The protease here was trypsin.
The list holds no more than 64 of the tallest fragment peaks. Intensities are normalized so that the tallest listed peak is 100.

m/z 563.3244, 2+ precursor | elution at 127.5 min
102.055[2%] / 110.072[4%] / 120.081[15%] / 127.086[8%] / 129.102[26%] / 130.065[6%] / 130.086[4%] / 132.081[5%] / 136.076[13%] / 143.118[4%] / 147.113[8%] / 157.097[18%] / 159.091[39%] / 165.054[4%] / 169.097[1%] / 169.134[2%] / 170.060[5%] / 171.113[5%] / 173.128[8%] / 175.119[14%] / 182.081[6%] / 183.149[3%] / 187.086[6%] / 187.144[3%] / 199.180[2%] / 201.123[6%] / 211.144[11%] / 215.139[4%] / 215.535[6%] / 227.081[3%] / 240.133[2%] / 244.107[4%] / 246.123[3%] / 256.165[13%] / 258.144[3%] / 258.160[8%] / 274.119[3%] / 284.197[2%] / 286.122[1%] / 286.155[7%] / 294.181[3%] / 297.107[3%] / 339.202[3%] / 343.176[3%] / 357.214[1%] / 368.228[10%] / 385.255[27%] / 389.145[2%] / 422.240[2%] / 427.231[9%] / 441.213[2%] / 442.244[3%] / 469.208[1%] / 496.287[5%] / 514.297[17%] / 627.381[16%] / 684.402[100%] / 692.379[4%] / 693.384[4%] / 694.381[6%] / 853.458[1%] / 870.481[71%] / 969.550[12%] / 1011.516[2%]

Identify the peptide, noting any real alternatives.
GVVWGIEPLR
Match probability: 0.99
Alternative assignments: n/a

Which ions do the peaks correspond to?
{"y6": 684.40, "y7": 870.48, "Imm-W": 159.09, "y3": 385.26, "a2": 129.10, "b2": 157.10, "y4": 514.30, "y5": 627.38, "y1": 175.12, "b3": 256.17, "y8": 969.55, "int(PL)": 211.14, "y3-NH3": 368.23, "y7-NH3++": 427.23, "int(VW-CO)": 258.16, "int(VW)": 286.16, "int(GI)": 171.11, "y4-H2O": 496.29, "int(WG)": 244.11, "int(GI-CO)": 143.12, "b4": 442.24, "int(VWG)": 343.18, "int(PL-CO)": 183.15, "Imm-E": 102.06, "y7-NH3": 853.46}

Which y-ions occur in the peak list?
y1, y3, y4, y5, y6, y7 and y8.